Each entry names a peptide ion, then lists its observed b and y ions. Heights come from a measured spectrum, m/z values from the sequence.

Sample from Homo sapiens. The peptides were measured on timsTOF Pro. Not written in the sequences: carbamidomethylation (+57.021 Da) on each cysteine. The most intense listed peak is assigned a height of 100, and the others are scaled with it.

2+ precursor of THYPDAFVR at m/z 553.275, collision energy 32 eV
* 239.114 -> 60 b2
* 402.177 -> 28 b3
* 421.256 -> 11 y3
* 492.293 -> 83 y4
* 607.320 -> 6 y5
* 685.294 -> 11 b6
* 704.373 -> 100 y6
* 832.362 -> 10 b7
* 867.436 -> 74 y7
* 1004.495 -> 5 y8

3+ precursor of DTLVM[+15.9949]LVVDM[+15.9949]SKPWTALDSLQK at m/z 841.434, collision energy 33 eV
* 217.082 -> 31 b2
* 275.171 -> 15 y2
* 330.166 -> 97 b3
* 429.234 -> 84 b4
* 475.287 -> 44 y4
* 576.270 -> 53 b5
* 579.811 -> 100 y10²⁺
* 590.314 -> 15 y5
* 643.859 -> 30 y11²⁺
* 682.844 -> 54 b12²⁺
* 687.375 -> 34 y12²⁺
* 689.354 -> 40 b6
* 703.398 -> 17 y6
* 760.893 -> 23 y13²⁺
* 774.436 -> 25 y7
* 788.422 -> 56 b7
* 818.406 -> 22 y14²⁺
* 867.940 -> 41 y15²⁺
* 875.483 -> 36 y8
* 887.491 -> 34 b8
* 917.474 -> 75 y16²⁺
* 974.016 -> 42 y17²⁺
* 1002.518 -> 15 b9
* 1047.534 -> 67 y18²⁺
* 1061.563 -> 27 y9
* 1097.068 -> 31 y19²⁺
* 1153.610 -> 19 y20²⁺
* 1158.615 -> 37 y10

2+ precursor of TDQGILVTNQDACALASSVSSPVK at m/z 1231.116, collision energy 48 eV
* 343.234 -> 19 y3
* 345.140 -> 31 b3
* 402.162 -> 32 b4
* 430.266 -> 24 y4
* 515.246 -> 34 b5
* 517.298 -> 47 y5
* 616.366 -> 56 y6
* 628.330 -> 47 b6
* 703.398 -> 31 y7
* 727.398 -> 100 b7
* 790.430 -> 27 y8
* 828.446 -> 27 b8
* 861.468 -> 29 y9
* 942.489 -> 14 b9
* 974.552 -> 38 y10
* 1185.575 -> 23 b11
* 1205.620 -> 19 y12
* 1276.657 -> 12 y13
* 1391.683 -> 9 y14
* 1633.785 -> 19 y16

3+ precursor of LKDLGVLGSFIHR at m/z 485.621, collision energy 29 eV
* 286.669 -> 46 y4²⁺
* 312.178 -> 32 y2
* 357.213 -> 18 b3
* 415.238 -> 28 y7²⁺
* 425.262 -> 23 y3
* 493.283 -> 39 y9²⁺
* 527.319 -> 29 b5
* 549.825 -> 25 y10²⁺
* 572.330 -> 52 y4
* 572.342 -> 52 b11²⁺
* 626.387 -> 33 b6
* 659.362 -> 13 y5
* 671.385 -> 21 y12²⁺
* 716.384 -> 100 y6
* 739.471 -> 9 b7
* 796.493 -> 13 b8
* 829.468 -> 62 y7
* 883.525 -> 8 b9
* 928.536 -> 4 y8
* 985.558 -> 35 y9
* 1098.642 -> 12 y10

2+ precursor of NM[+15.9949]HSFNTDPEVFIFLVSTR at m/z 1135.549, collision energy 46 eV
* 363.199 -> 66 y3
* 462.267 -> 47 y4
* 486.177 -> 57 b4
* 575.351 -> 100 y5
* 633.245 -> 26 b5
* 722.420 -> 23 y6
* 747.288 -> 37 b6
* 848.336 -> 49 b7
* 963.362 -> 76 b8
* 982.572 -> 25 y8
* 1189.458 -> 33 b10
* 1307.736 -> 43 y11
* 1637.853 -> 12 y14

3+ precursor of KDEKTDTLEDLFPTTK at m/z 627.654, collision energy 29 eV
* 248.160 -> 21 y2
* 349.208 -> 12 y3
* 359.174 -> 32 b6²⁺
* 373.172 -> 4 b3
* 409.698 -> 31 b7²⁺
* 446.261 -> 100 y4
* 466.240 -> 56 b8²⁺
* 475.745 -> 28 y8²⁺
* 501.267 -> 39 b4
* 530.761 -> 53 b9²⁺
* 532.287 -> 31 y9²⁺
* 588.275 -> 35 b10²⁺
* 593.329 -> 68 y5
* 602.314 -> 25 b5
* 640.324 -> 26 y11²⁺
* 644.817 -> 32 b11²⁺
* 690.848 -> 16 y12²⁺
* 706.413 -> 57 y6
* 717.341 -> 21 b6
* 718.351 -> 25 b12²⁺
* 754.896 -> 13 y13²⁺
* 817.401 -> 40 b14²⁺
* 818.389 -> 23 b7
* 819.417 -> 24 y14²⁺
* 821.440 -> 41 y7
* 867.925 -> 25 b15²⁺
* 876.931 -> 48 y15²⁺
* 931.473 -> 4 b8
* 950.483 -> 56 y8
* 1060.516 -> 8 b9
* 1063.567 -> 21 y9
* 1164.615 -> 9 y10
* 1175.543 -> 19 b10
* 1279.642 -> 16 y11
* 1288.627 -> 14 b11

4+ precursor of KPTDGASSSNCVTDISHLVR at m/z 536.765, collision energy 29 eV
* 226.155 -> 29 b2
* 262.669 -> 50 y4²⁺
* 274.187 -> 33 y2
* 306.185 -> 36 y5²⁺
* 362.727 -> 35 y6²⁺
* 387.271 -> 30 y3
* 420.240 -> 58 y7²⁺
* 442.230 -> 16 b4
* 470.764 -> 100 y8²⁺
* 499.251 -> 29 b5
* 520.298 -> 70 y9²⁺
* 524.330 -> 36 y4
* 570.288 -> 56 b6
* 600.314 -> 37 y10²⁺
* 611.362 -> 95 y5
* 657.320 -> 47 b7
* 657.335 -> 22 y11²⁺
* 724.446 -> 30 y6
* 744.352 -> 11 b8
* 744.367 -> 28 y13²⁺
* 831.384 -> 15 b9
* 839.473 -> 21 y7
* 909.426 -> 15 y17²⁺
* 940.521 -> 38 y8
* 945.427 -> 9 b10
* 1039.589 -> 28 y9

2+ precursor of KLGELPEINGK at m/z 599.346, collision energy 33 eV
* 318.177 -> 100 y3
* 431.261 -> 55 y4
* 541.334 -> 55 b5
* 638.387 -> 9 b6
* 657.357 -> 36 y6
* 767.430 -> 22 b7
* 770.441 -> 33 y7
* 880.514 -> 36 b8
* 899.483 -> 28 y8
* 956.505 -> 56 y9
* 994.557 -> 70 b9
* 1069.589 -> 17 y10

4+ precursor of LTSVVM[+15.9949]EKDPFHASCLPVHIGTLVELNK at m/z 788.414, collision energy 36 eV
* 215.139 -> 18 b2
* 358.221 -> 8 y6²⁺
* 374.240 -> 54 y3
* 401.239 -> 59 b4
* 452.744 -> 49 b8²⁺
* 500.308 -> 100 b5
* 503.282 -> 26 y4
* 558.784 -> 61 b10²⁺
* 562.327 -> 54 y10²⁺
* 602.351 -> 32 y5
* 632.318 -> 71 b11²⁺
* 660.388 -> 72 y12²⁺
* 700.848 -> 37 b12²⁺
* 715.435 -> 40 y6
* 736.366 -> 44 b13²⁺
* 776.386 -> 57 b7
* 816.483 -> 8 y7
* 840.461 -> 44 y15²⁺
* 873.504 -> 43 y8
* 875.980 -> 58 y16²⁺
* 904.481 -> 37 b8
* 916.440 -> 23 b16²⁺
* 944.509 -> 15 y17²⁺
* 986.588 -> 25 y9
* 1014.500 -> 30 b18²⁺
* 1019.508 -> 47 b9
* 1066.570 -> 28 y19²⁺
* 1116.561 -> 42 b10
* 1123.647 -> 15 y10
* 1218.606 -> 36 b22²⁺
* 1222.715 -> 32 y11
* 1319.768 -> 21 y12

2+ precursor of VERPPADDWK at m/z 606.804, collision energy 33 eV
* 229.118 -> 15 b2
* 333.192 -> 56 y2
* 385.219 -> 44 b3
* 448.219 -> 23 y3
* 482.272 -> 21 b4
* 563.246 -> 21 y4
* 579.325 -> 11 b5
* 634.283 -> 9 y5
* 650.362 -> 16 b6
* 731.336 -> 14 y6
* 765.389 -> 37 b7
* 828.389 -> 32 y7
* 880.416 -> 100 b8
* 984.490 -> 12 y8
* 1066.495 -> 37 b9
* 1113.532 -> 10 y9